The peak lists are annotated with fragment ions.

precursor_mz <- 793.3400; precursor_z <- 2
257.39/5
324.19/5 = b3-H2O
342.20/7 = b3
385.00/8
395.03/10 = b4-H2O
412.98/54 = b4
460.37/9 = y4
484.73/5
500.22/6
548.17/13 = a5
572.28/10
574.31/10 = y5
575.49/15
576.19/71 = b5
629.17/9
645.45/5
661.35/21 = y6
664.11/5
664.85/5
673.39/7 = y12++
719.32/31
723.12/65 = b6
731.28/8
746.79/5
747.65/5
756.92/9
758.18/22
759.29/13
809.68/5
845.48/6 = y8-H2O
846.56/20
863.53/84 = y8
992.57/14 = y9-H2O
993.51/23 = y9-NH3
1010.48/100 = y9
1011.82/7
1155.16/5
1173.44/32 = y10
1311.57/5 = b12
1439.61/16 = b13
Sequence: [-17.0265]-QETAYFSDSNGQQK
Certainty: firm, 99%
Mods: cyclisation to pyroglutamate on the N-terminus
Error: -2.4 ppm
Cleavages seen: 10 of 13
From protein: Heme-based aerotactic transducer HemAT (hemAT, O07621)
Stretches of unproven order: Q1-E2, S7-D8, G11-Q12

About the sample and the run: The sample was obtained from Bacillus subtilis subsp. subtilis str. 168. Recorded for this sample: strain: 168; material: cells; medium: LB; extract: anti-FLAG affinity pull-down, in-gel tryptic digest. Digestion enzyme: trypsin. The data come from Q Exactive Plus. Low-resolution MS/MS; allow 0.5 m/z on fragment masses.